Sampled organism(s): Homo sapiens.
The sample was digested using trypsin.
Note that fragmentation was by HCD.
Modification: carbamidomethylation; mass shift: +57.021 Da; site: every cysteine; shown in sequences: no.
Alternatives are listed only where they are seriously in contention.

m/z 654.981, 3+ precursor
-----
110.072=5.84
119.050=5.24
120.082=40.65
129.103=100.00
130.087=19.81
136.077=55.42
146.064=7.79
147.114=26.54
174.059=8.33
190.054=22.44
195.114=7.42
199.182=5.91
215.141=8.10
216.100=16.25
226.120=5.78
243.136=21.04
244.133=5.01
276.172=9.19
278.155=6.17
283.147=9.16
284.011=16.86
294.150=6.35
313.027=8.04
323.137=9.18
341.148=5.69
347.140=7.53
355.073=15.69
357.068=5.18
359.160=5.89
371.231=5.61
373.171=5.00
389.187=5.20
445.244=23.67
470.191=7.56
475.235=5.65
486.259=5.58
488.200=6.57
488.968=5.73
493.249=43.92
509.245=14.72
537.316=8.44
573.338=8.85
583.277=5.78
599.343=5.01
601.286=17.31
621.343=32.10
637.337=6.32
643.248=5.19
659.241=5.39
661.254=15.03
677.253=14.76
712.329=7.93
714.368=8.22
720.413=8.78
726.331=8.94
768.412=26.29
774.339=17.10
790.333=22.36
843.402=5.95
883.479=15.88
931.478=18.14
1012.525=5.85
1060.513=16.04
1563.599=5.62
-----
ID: (+42.01)-M(+15.99)DDKELIEYFKSQMK, very high
PTMs: acetylation on the N-terminus and oxidation on M1; Elemental formula: C86H135N19O29S2; Cleavages seen: 10 of 14; Observed mass: 1961.921 Da; Residues the ladder does not order: D2-E5, S12-Q13
Peak identities:
| m/z | ion |
|---|---|
| 129.103 | y1-H2O+ |
| 136.077 | Y immonium |
| 493.249 | y4+ |
| 120.082 | F immonium |
| 621.343 | y5+ |
| 147.114 | y1+ |
| 768.412 | y6+ |
| 190.054 | b1+ |
| 790.333 | b6+ |
| 243.136 | internal EL |
| 130.087 | y1-NH3+ |
| 931.478 | y7+ |
| 216.100 | internal SQ |
| 1060.513 | y8+ |
| 677.253 | b5+ |
| 276.172 | internal FK |
| 726.331 | b6-CH4SO+ |
| 215.141 | internal EL-CO |
| 347.140 | internal SQM |
| 488.200 | internal DDKE |
| 278.155 | y2+ |
| 843.402 | b13++ |
| 359.160 | internal DDK |
| 475.235 | y4-H2O+ |
| 371.231 | internal KEL |
| 486.259 | internal DKEL |
| 659.241 | b5-H2O+ |
| 389.187 | y3-NH3+ |
| 244.133 | internal DK |